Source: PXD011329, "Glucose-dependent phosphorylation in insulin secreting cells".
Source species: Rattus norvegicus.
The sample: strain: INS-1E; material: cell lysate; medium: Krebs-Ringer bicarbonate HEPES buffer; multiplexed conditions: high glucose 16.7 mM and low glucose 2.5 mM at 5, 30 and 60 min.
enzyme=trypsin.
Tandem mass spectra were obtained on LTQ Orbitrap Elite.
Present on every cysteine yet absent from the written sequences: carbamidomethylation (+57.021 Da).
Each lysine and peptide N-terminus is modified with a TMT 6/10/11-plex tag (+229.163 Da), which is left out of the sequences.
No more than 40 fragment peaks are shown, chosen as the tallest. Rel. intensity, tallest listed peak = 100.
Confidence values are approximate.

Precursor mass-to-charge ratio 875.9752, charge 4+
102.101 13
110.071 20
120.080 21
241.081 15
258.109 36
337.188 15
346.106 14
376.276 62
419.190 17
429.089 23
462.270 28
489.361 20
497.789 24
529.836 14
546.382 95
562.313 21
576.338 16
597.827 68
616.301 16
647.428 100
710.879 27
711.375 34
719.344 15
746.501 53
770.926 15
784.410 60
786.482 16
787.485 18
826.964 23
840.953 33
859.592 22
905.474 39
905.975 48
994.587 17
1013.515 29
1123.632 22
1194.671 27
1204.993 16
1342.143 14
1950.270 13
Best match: QFAPIHAEAPEFIEM(ox)SVEQEILVTGIK, probability 99%
PTMs: oxidation on M15 | Chemical formula: C154[13C]8H256N34[15N]2O47S | Monoisotopic mass: 3499.8678 Da | Precursor mass error: +1.1 ppm | Backbone bonds with an ion: 16 of 26 | Order not fixed by the main ion series: Q1-A3, P4-I5, P10-E11, M15-I21
Ions assigned: 647.428 (y(4)+) | 546.382 (y(3)+) | 597.827 (b(9)++) | 376.276 (y(1)+) | 784.410 (b(12)++) | 746.501 (y(5)+) | 905.975 (b(14)++ isotope) | 905.474 (b(14)++) | 258.109 (int. EQ) | 711.375 (b(11)++ isotope) | 840.953 (b(13)++) | 1013.515 (b(16)-H2O++) | 462.270 (b(6)++) | 710.879 (b(11)++) | 497.789 (b(7)++) | 859.592 (y(6)+) | 1123.632 (b(8)+) | 120.080 (imm(F)) | 562.313 (b(8)++) | 489.361 (y(2)+) | 110.071 (imm(H)) | 786.482 (b(5)+) | 616.301 (int. PEFIE) | 576.338 (b(3)+)